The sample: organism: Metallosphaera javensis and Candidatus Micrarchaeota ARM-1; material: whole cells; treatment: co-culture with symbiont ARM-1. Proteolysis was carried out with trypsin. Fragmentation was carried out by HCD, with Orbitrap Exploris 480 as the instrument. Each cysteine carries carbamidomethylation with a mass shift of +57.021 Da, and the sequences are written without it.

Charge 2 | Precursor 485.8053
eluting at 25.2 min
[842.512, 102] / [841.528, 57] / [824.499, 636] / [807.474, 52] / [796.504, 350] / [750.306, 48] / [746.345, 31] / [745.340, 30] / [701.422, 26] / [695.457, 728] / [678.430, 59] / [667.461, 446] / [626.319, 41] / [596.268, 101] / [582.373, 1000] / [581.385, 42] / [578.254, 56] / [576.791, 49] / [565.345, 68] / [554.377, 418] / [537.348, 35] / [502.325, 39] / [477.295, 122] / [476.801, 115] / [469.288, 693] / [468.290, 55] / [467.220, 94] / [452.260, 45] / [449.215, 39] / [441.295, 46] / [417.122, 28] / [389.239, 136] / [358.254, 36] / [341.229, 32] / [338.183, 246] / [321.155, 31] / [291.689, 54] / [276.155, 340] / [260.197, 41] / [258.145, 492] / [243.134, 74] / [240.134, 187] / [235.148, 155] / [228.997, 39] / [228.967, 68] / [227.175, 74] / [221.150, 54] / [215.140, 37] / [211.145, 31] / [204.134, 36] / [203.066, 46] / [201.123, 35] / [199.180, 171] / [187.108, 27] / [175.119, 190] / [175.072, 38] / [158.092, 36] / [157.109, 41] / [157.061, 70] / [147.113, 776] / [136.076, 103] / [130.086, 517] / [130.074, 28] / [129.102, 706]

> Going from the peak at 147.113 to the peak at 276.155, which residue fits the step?
That is a gap of 129.042, so it matches glutamate (E) (residue mass 129.043).

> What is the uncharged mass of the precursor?
The calculation (m/z − 1.00728) × 2 returns 969.596 Da.

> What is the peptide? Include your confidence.
RLAQILEK
ID confidence: 99%

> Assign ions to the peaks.
y1-18 129.102
y1-17 130.086
y1 147.113
int. IL-28 199.180
int. LE-28 215.140
int. IL 227.175
b4^2 235.148
int. LE 243.134
y2-18 258.145
y2 276.155
b5^2 291.689
b3 341.229
y3 389.239
a4 441.295
b4-17 452.260
b4 469.288
precursor-18^2 476.801
precursor-17^2 477.295
y4 502.325
a5 554.377
b5-17 565.345
b5 582.373
a6 667.461
b6-17 678.430
b6 695.457
y6 701.422
a7 796.504
b7-17 807.474
b7 824.499

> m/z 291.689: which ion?
The signal at m/z 291.689 is annotated b5^2: the first 5 residues (RLAQI), charge 2+.